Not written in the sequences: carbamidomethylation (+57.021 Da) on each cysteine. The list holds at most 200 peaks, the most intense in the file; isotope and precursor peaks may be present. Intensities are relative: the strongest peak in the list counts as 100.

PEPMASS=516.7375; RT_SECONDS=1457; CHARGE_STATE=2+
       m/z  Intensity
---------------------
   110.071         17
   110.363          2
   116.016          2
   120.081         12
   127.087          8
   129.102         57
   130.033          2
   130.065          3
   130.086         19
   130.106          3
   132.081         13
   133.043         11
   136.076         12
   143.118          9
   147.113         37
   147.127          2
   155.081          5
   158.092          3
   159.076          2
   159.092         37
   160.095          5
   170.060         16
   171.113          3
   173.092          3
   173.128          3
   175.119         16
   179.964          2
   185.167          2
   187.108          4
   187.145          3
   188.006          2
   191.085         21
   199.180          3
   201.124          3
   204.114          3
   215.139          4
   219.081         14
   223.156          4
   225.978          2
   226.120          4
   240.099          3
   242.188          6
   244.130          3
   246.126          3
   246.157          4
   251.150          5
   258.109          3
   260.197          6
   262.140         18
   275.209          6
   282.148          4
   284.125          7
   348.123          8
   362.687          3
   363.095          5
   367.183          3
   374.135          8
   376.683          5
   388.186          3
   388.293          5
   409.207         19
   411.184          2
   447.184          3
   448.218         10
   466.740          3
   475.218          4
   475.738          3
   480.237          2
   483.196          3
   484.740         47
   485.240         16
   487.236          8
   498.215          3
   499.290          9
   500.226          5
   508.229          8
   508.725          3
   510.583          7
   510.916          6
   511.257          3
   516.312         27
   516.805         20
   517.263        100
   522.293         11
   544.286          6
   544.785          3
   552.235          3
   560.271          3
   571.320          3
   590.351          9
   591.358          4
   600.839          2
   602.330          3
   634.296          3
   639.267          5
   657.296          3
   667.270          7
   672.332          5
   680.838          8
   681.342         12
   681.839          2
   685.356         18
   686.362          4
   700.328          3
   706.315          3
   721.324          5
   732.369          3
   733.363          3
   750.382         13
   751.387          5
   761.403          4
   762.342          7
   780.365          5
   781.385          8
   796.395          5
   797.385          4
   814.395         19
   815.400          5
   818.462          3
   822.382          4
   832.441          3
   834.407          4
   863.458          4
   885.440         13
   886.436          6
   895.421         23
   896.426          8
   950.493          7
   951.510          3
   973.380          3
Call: M[Oxidation]AEYLFDK (confidence 99%)
Mods: oxidation on M1
Calculated monoisotopic mass: 1031.4634 Da
Error: -2.8 ppm
Explained intensity: 36%
Residues the ladder does not order: none
Fragment assignments: 129.10 -> y1-H2O; 484.74 -> prec-CH4SO++; 147.11 -> y1; 191.09 -> a2; 130.09 -> y1-NH3; 409.21 -> y3; 814.40 -> y6; 262.14 -> y2; 685.36 -> y5; 485.24 -> prec-CH4SO++ 13C; 219.08 -> b2; 885.44 -> y7; 120.08 -> immonium F; 136.08 -> immonium Y; 522.29 -> y4; 348.12 -> b3; 508.23 -> prec-NH3++; 284.13 -> b3-CH4SO; 886.44 -> y7 13C; 815.40 -> y6 13C; 155.08 -> b2-CH4SO; 796.40 -> y6-H2O; 686.36 -> y5 13C; 560.27 -> b5-CH4SO; 244.13 -> y2-H2O
Probably co-isolated: WCLHSICSDLKK (3+, m/z 516.25): 275.21 -> y2; 388.29 -> y3; 590.35 -> y5; 750.38 -> y6; 950.49 -> y8

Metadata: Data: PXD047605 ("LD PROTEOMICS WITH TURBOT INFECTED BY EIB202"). The sample derives from Scophthalmus maximus. Recorded for this sample: material: liver lipid droplets; time: 48 hours post-injection; treatment: PBS injection (control). Proteins were subjected to digestion with trypsin. Tandem mass spectra were obtained on Q Exactive HF by means of HCD fragmentation.